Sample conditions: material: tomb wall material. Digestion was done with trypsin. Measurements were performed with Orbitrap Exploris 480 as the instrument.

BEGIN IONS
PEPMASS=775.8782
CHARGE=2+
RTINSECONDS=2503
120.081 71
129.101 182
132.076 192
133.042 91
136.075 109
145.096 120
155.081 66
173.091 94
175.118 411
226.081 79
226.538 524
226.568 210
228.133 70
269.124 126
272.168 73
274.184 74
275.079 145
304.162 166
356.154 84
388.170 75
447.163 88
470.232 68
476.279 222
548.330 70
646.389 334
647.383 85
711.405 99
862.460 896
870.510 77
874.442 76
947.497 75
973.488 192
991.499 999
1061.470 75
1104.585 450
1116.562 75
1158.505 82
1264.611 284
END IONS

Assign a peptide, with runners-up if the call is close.
ATNC(+57.02)LESEGITTVR
Confidence in the match: very high, 99%

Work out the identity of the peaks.
133.042: Imm-C(cam), 145.096: a2, 155.081: b2-H2O, 173.091: b2, 175.118: y1, 269.124: b3-H2O, 274.184: y2, 275.079: internal-NC(+57.02), 447.163: b4, 476.279: y4, 646.389: y6, 862.460: y8, 973.488: y9-H2O, 991.499: y9, 1104.585: y10, 1158.505: b11-H2O, 1264.611: y11